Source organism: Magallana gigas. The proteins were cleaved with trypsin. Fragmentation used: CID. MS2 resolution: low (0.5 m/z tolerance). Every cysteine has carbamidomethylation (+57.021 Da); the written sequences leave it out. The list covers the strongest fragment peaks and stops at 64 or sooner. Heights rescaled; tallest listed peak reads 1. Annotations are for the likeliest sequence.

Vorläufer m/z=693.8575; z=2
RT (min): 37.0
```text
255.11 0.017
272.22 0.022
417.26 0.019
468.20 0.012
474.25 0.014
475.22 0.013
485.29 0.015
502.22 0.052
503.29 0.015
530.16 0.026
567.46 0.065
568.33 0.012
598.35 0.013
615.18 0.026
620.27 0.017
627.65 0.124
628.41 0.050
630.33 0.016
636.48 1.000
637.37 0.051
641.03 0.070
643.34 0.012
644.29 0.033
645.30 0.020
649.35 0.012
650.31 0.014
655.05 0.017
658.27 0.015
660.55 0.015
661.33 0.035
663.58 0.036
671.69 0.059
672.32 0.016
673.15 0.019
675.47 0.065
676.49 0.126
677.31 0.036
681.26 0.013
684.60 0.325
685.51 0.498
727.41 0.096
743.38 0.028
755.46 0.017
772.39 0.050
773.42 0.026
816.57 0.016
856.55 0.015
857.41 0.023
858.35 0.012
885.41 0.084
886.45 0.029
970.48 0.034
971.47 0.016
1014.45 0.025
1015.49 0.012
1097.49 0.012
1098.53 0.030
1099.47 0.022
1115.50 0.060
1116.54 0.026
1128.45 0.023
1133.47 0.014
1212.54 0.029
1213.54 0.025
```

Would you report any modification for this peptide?
No, none.

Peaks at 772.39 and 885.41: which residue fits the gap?
With a residue mass of 113.08, leucine or isoleucine (L/I) matches the gap of 113.02.

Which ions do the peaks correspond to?
530.16 y4 | 644.29 y5 | 772.39 y6 | 885.41 y7 | 1014.45 y8 | 1115.50 y9 | 636.48 y10^2 | 502.22 b4 | 615.18 b5 | 743.38 b6 | 857.41 b7 | 970.48 b8 | 1212.54 b10 | 627.65 y10-H2O^2 | 684.60 precursor-H2O^2 | 503.29 b4 M+1 | 773.42 y6 M+1 | 858.35 b7 M+1 | 886.45 y7 M+1 | 971.47 b8 M+1 | 1015.49 y8 M+1 | 1116.54 y9 M+1 | 1213.54 b10 M+1

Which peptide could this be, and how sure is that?
DRTEIQNLQNR (0.99)

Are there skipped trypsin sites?
The chain stayed uncut after R2, which makes 1.

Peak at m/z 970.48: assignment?
The annotation at m/z 970.48 is b8, which stands for the first 8 residues (DRTEIQNL), charge 1+.